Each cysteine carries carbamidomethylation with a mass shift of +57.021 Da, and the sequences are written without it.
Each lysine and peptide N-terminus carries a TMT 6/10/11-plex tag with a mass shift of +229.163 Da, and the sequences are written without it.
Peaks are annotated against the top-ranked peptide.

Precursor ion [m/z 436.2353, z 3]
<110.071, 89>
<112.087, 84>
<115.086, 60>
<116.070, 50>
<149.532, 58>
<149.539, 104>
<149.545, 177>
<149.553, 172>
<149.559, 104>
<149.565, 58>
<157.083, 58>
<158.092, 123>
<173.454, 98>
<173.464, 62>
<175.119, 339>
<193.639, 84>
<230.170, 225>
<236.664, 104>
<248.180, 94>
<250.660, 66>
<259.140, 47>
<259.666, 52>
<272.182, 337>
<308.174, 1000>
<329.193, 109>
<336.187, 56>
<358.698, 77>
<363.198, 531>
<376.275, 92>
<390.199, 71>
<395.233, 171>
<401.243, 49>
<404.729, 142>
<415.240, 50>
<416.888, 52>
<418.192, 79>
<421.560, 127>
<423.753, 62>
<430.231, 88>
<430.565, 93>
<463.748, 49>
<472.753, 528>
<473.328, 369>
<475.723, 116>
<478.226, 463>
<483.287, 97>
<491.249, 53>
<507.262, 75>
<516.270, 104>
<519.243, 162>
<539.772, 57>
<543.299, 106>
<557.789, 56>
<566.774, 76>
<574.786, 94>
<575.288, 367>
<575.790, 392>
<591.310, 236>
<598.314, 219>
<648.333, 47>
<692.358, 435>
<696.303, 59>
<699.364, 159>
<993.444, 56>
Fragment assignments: y1 +R (175.119), y3 +ST (363.198), y4 +D (478.226), y5 +L (591.310), y6 +T (692.358), b1 2+ +R (193.639), b2 2+ +N (250.660), b3 2+ +D (308.174), b4 2+ +T (358.698), b5 2+ +L (415.240), b6 2+ +D (472.753), b7 2+ +S (516.270), y1-NH3 (158.092), y2-NH3 (259.140), b2-NH3 (483.287), b3-NH3 (598.314), b4-NH3 (699.364), b6-H2O 2+ (463.748), b7-H2O 2+ (507.262), b8-H2O 2+ (557.789), p-H2O 3+ (430.231), immonium R-NH3 (112.087), intact tag (230.170), p-H2O 3+ iso1 (430.565)
Proposed peptide: RNDTLDSTR, probability 0.99
Modified residues: only the fixed ones | Calculated mass: 1305.6840 Da | Precursor error: +0.1 ppm | Matched intensity: 53% | Bonds covered: 8 of 8 | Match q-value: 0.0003 | From protein: Transient receptor potential cation channel subfamily M member 8 (TRPM8, Q7Z2W7) | Protein positions: 14-22 | Taxon: Homo sapiens | Neutral mass: 1305.684 Da

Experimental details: Sample source (organism): Homo sapiens. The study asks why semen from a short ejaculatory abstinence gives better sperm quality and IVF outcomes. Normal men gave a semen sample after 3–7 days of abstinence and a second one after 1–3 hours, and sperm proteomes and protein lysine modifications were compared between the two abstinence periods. Sample details: material: sperm from semen; clinical group: normal. The sample was digested using trypsin. Instrument: Orbitrap Fusion, HCD.